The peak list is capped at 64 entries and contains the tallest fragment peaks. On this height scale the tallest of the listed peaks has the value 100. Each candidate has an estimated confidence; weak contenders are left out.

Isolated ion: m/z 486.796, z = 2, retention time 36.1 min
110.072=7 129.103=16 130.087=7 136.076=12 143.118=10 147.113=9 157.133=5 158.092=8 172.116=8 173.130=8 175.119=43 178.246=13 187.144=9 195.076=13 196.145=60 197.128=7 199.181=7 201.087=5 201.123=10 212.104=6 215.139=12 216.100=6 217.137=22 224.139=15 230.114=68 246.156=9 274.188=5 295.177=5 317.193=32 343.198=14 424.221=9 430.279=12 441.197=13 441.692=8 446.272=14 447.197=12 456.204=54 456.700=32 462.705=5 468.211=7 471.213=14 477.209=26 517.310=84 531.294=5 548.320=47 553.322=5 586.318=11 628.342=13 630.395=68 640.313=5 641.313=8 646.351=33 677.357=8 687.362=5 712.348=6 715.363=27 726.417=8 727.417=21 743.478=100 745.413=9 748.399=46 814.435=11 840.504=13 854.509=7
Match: TQIIAASIR
Confidence: very strong
Chemical formula: C42H77N13O13 | Monoisotopic mass: 971.5764 Da | Cleavages seen: 5 of 8 | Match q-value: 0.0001 | Measured neutral mass: 971.577 Da | Stretches of unproven order: T1-Q2, A6-I8
Annotated peaks: 175.119 y(1) | 446.272 y(4) | 517.310 y(5) | 630.395 y(6) | 743.478 y(7) | 230.114 b(2) | 343.198 b(3) | 158.092 y(1)-NH3 | 854.509 y(8)-NH3 | 212.104 b(2)-H2O
Probable co-eluting peptide: KLSQEEVESIAAR, charge 3, m/z 487.26; its peaks: 246.156 y(2) | 317.193 y(3) | 430.279 y(4) | 586.318 b(5) | 646.351 y(6) | 715.363 b(6) | 814.435 b(7)

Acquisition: Taxon: Moorella thermoacetica ATCC 39073. Sample conditions: strain: ATCC 39073. Proteins were subjected to digestion with trypsin. Mass spectrometer Orbitrap Fusion Lumos, fragmentation HCD.